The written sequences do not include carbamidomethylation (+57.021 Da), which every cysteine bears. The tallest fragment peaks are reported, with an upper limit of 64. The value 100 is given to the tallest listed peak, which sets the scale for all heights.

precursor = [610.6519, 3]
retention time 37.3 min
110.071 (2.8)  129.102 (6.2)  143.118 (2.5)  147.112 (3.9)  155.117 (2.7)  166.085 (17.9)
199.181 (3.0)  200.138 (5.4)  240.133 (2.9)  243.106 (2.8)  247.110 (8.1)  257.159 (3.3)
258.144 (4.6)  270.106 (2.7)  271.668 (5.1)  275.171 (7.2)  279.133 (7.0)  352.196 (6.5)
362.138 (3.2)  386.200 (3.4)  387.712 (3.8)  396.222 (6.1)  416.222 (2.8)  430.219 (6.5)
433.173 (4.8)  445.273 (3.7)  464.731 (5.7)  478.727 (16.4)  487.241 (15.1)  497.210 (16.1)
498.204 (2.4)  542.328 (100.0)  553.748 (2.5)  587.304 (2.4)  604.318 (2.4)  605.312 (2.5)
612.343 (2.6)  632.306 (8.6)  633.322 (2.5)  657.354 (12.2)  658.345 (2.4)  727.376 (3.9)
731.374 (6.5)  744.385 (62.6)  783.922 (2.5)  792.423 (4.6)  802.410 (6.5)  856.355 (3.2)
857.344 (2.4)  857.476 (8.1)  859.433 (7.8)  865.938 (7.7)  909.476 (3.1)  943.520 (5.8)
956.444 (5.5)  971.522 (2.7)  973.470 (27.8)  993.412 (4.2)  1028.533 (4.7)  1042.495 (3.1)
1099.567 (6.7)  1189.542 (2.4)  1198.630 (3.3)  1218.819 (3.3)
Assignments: 147.11: y1 +K; 275.17: y2 +Q; 445.27: y4 +GL; 542.33: y5 +P; 271.67: y5^2+; 657.35: y6 +D; 744.39: y7 +S; 857.48: y8 +I; 971.52: y9 +N; 1028.53: y10 +G; 1099.57: y11 +A; 1198.63: y12 +V; 792.42: y16^2+; 865.94: y17^2+ +M[Oxidation]; 247.11: b2 +VM[Oxidation]; 362.14: b3 +D; 433.17: b4 +A; 632.31: b6 +KA; 731.37: b7 +V; 802.41: b8 +A; 859.43: b9 +G; 430.22: b9^2+; 973.47: b10 +N; 487.24: b10^2+; 587.30: b12^2+ +IS; 129.10: y1-H2O; 257.16: y2-H2O; 258.14: y2-NH3; 909.48: b10-CH4SO; 956.44: b10-NH3; 478.73: b10-NH3^2+; 200.14: internal-AK; 243.11: internal-AGN; 270.11: internal-DPG; 386.20: internal-DAKA; 396.22: internal-PGLQ
Candidate: VM[Oxidation]DAKAVAGNISDPGLQK
Estimated confidence: 0.99
Modified residues: oxidation on M2; Calculated monoisotopic mass: 1828.9353 Da; Share of listed intensity explained: 76%; Bonds covered: 15 of 17; Neutral mass: 1828.934 Da; Order not shown by the fragments: K5-A6, G15-L16

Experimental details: Source species: Homo sapiens. How were the ions fragmented? By HCD.